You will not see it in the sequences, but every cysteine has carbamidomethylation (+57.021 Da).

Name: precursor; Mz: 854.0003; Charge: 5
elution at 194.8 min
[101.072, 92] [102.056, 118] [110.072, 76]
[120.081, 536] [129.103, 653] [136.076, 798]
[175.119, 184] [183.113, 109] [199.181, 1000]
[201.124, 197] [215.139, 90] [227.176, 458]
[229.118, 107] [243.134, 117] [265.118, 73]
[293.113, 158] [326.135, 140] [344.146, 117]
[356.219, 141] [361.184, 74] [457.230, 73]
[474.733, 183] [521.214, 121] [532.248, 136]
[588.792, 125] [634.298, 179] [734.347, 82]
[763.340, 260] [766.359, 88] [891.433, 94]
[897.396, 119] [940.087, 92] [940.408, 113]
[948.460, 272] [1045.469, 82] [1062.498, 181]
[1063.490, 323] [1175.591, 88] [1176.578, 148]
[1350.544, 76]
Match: LLEVDLKNGYGFVEFEDSRDADDAVYELN(+0.98)GKELCGER
Conf.: 0.80
Also possible: LLEVDLKN(+0.98)GYGFVEFEDSRDADDAVYELNGKELCGER (prob. 0.05)
The fragments leave the site open.
Protein: Serine/arginine-rich splicing factor 6 (SRSF6, Q13247) | Position in protein: 28-64 | Species: Homo sapiens | Observed mass: 4264.965 Da
Labelled peaks for the leading candidate: 102.056 [imm E], 120.081 [imm F], 136.076 [imm Y], 175.119 [y1], 199.181 [a2], 201.124 [int(EV-CO)], 215.139 [int(LE-CO)], 227.176 [b2], 229.118 [int(EV)], 243.134 [int(LE)], 265.118 [int(YE-CO)], 293.113 [int(YE)], 326.135 [int(EVD-H2O)], 344.146 [int(EVD)], 356.219 [b3], 361.184 [y3], 457.230 [int(LEVD)], 474.733 [y8^2], 521.214 [y4], 532.248 [y9^2], 588.792 [y10^2], 634.298 [y5], 763.340 [y6], 891.433 [y7], 948.460 [y8], 1045.469 [y9-H2O], 1063.490 [y9], 1176.578 [y10]

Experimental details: Sample species: Homo sapiens. Recorded for this sample: material: peripheral blood mononuclear cells; treatment: inflammatory stimulation; extract: nuclear proteins; method: Q Exactive LC-MS/MS. Enzyme used for proteolysis: trypsin. The method of fragmentation was HCD.